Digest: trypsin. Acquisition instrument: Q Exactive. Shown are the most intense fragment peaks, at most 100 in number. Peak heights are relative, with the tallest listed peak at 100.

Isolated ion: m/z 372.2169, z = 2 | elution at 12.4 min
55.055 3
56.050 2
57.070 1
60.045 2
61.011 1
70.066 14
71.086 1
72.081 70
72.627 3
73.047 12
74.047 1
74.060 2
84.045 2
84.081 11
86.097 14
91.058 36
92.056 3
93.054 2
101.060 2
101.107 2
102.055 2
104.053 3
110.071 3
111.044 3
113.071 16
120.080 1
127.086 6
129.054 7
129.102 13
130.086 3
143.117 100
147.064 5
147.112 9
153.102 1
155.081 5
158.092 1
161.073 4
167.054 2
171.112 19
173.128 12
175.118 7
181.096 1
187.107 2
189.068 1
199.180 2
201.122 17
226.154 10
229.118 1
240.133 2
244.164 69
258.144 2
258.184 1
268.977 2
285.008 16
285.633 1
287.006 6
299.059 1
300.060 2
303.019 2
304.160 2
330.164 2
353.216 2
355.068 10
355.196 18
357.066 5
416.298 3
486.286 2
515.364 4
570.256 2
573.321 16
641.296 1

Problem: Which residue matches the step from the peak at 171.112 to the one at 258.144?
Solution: A residue mass of 87.032, that of serine (S), matches the observed gap of 87.032.

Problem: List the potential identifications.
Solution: AVSIEPK, probability 0.95

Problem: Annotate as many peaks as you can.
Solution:
60.045 immonium S
70.066 immonium P
72.081 immonium V
84.045 immonium E-H2O
84.081 immonium K-NH3
86.097 immonium L/I
101.107 immonium K
102.055 immonium E
129.102 y1-H2O
130.086 y1-NH3
143.117 a2
147.112 y1
153.102 b2-H2O
171.112 b2
173.128 internal SI-CO
187.107 internal VS
201.122 internal SI
226.154 y2-H2O
240.133 b3-H2O
244.164 y2
258.144 b3
330.164 internal SIE
353.216 b4-H2O
355.196 y3-H2O
486.286 y4
573.321 y5